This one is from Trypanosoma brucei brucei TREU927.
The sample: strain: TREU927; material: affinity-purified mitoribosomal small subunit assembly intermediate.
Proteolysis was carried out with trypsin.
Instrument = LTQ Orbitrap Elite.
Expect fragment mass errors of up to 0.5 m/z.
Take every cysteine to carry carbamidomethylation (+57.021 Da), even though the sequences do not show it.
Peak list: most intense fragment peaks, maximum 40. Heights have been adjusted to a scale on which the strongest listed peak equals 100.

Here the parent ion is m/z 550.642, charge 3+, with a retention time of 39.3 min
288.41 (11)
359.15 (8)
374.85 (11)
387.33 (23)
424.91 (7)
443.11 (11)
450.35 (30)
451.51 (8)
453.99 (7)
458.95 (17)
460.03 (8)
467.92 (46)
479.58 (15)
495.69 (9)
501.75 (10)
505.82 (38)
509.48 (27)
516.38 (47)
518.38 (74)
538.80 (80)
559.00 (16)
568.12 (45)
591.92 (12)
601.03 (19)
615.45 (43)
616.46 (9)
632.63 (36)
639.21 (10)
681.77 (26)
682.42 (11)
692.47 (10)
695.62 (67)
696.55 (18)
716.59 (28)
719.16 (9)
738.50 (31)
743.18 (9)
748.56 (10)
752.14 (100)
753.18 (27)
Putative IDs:
1) RPPVPGGSWTVEVLR, probability 99%
PTMs: none; Calculated mass: 1648.9049 Da; Backbone bonds with an ion: 8 of 14; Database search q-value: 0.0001; Neutral mass: 1648.904 Da
What each peak is: 518.38: b(10)++ | 516.38: y(4)+ | 467.92: b(9)++ | 568.12: b(11)++ | 615.45: y(5)+ | 632.63: b(12)++ | 738.50: b(14)++ | 450.35: b(4)+ | 716.59: y(6)+ | 509.48: b(10)-H2O++ | 681.77: b(13)++ | 387.33: y(3)+ | 601.03: y(11)++ | 458.95: b(9)-H2O++ | 559.00: b(11)-H2O++ | 374.85: b(8)++ | 748.56: b(8)+ | 616.46: y(5)+ M+1 | 451.51: b(4)+ M+1